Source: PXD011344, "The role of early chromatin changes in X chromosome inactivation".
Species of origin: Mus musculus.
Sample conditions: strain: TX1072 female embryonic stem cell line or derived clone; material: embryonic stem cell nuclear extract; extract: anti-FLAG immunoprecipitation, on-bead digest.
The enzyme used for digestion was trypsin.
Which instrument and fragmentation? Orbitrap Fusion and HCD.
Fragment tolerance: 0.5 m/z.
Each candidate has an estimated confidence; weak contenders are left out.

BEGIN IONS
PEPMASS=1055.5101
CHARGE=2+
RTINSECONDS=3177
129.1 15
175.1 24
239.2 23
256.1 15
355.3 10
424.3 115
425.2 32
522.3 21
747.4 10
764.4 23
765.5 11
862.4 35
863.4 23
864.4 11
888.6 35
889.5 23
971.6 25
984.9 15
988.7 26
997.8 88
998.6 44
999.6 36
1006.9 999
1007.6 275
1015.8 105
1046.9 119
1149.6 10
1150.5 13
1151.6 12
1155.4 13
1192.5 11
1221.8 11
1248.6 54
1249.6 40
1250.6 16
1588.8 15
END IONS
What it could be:
- VRVS[Phospho]PQDANSLMANGTLTR: 0.90
Calculated mass: 2109.0038 Da | Explained intensity: 62% | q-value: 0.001 | Order not shown by the fragments: V1-R2, P5-Q6, A8-L11, M12-T18
What each peak is:
prec-H3PO4++	1006.9
b4-H3PO4	424.3
y12	1248.6
y12 13C	1249.6
b7	862.4
b4-H3PO4 13C	425.2
y1	175.1
b7-H3PO4	764.4
y8	863.4
b2-NH3	239.2
b4	522.3
b2	256.1
b7-H3PO4 13C	765.5
y8 13C	864.4
b11-H3PO4	1149.6
b3	355.3
b6	747.4